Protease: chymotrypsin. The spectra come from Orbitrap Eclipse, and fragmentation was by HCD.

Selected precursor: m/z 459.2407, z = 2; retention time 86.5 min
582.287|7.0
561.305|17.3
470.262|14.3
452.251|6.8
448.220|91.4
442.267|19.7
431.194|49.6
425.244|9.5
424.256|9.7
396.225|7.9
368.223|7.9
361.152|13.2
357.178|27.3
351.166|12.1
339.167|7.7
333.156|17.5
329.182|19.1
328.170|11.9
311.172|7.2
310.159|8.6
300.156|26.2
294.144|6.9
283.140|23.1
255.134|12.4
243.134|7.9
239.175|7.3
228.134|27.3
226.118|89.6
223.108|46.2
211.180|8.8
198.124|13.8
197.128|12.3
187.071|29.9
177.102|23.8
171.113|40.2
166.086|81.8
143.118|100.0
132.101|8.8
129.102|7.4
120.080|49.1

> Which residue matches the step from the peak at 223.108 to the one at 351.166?
The distance between the peaks is 128.058, which fits the residue mass of glutamine (Q), 128.059.

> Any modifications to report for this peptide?
No modification to report.

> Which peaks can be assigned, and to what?
120.080 imm. F; 143.118 a2; 166.086 y1; 171.113 b2; 187.071 GE internal; 198.124 PQ-CO internal; 223.108 y2; 226.118 PQ internal; 228.134 b3; 243.134 EL internal; 283.140 PQG internal; 300.156 LGE internal; 329.182 a4; 333.156 y3-H2O; 339.167 b4-H2O; 351.166 y3; 357.178 b4; 396.225 LPQG internal; 431.194 y4-NH3; 442.267 a5; 448.220 y4; 452.251 b5-H2O; 470.262 b5; 561.305 y5

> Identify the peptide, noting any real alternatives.
GLGELPQGF
Posterior probability: 99%

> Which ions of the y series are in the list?
y1, y2, y3, y4 and y5.

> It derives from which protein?
Rab GDP dissociation inhibitor alpha (GDI1, P31150), residues 230 to 238; number of other genes with the same peptide: 1.

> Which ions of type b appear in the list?
b2, b3, b4 and b5.